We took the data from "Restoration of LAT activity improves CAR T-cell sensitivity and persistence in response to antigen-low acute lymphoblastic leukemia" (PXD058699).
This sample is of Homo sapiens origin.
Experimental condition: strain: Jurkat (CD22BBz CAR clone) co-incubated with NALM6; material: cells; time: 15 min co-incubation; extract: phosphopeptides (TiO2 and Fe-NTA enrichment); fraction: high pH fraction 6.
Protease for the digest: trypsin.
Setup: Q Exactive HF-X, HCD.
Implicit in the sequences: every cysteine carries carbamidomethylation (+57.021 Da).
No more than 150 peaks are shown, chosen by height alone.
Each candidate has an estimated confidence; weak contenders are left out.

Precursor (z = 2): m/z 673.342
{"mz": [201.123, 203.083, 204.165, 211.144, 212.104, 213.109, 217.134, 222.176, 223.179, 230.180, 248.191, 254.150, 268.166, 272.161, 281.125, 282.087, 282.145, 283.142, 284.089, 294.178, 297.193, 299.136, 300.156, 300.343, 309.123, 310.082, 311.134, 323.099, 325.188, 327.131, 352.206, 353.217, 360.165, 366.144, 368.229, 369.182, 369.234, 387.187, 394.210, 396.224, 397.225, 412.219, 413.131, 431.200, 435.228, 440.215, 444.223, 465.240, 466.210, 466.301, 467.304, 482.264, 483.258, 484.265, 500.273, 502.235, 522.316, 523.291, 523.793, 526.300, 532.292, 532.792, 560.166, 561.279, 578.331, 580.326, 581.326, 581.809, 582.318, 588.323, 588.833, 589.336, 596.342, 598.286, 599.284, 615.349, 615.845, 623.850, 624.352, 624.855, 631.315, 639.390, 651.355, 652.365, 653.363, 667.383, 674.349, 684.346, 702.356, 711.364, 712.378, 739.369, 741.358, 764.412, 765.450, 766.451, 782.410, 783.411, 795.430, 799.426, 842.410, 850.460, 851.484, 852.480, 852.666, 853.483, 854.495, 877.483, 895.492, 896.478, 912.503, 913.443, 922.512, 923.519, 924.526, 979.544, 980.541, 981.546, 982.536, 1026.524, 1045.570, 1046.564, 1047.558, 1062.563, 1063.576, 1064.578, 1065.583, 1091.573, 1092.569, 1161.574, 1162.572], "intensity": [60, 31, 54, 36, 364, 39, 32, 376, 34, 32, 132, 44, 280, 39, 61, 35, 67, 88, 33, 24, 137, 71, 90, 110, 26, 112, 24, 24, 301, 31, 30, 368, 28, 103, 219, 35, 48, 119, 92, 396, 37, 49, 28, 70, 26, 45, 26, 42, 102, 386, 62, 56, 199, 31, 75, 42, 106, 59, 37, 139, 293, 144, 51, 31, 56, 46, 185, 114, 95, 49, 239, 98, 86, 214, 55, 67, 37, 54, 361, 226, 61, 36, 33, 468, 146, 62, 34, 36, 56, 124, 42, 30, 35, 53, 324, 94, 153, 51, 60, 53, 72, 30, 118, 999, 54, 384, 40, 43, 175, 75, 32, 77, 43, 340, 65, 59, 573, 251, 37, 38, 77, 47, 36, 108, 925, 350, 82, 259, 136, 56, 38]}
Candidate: AIT[Phospho]GASLADIMAK[Label:2H(4)]
How sure: 0.99
Chemical formula: C54H93[2H]4N14O21PS; Calculated monoisotopic mass: 1344.6662 Da; Matched intensity: 65%; Bonds covered: 9 of 12; Neutral mass: 1344.669 Da; Order taken from the database: A1-T3, A12-K13
Peak annotations: y8 = 852.480; y11-H3PO4 = 1063.576; y10 = 980.541; y6 = 652.365; b5-H3PO4 = 396.224; y4 = 466.301; y8 iso1 = 853.483; y2 = 222.176; y3 = 353.217; precursor-H3PO4 2+ = 624.352; y11-H3PO4 iso1 = 1064.578; y9 = 923.519; y7 = 765.450; b4-H3PO4 = 325.188; y11-H3PO4 2+ = 532.292; b3-H3PO4 = 268.166; y10 iso1 = 981.546; y12-H3PO4 2+ = 588.833; precursor-H3PO4 2+ iso1 = 624.855; b6-H3PO4 = 483.258; y5 = 581.326; b10-H3PO4 = 895.492; b9-H3PO4 = 782.410; y6 iso1 = 653.363; y11-H3PO4 2+ iso1 = 532.792; int. SLAD = 387.187; int. T[Phospho]GA = 310.082; b3 = 366.144; y12-H3PO4 2+ iso1 = 589.336; y7 iso1 = 766.451; int. LAD = 300.156; b7-H3PO4 = 596.342; y11-H3PO4 iso2 = 1065.583; int. ADIM = 431.200; y9 iso1 = 924.526; y4 iso1 = 467.304; b8-H3PO4 = 667.383; int. SL = 201.123; y10-NH3 2+ = 482.264; y2-H2O = 204.165; b9-H3PO4 iso1 = 783.411; int. ASL-H2O = 254.150; int. ASL = 272.161; b11-H3PO4 = 1026.524; b5-H3PO4 iso1 = 397.225; y2 iso1 = 223.179; b6-H3PO4 iso1 = 484.265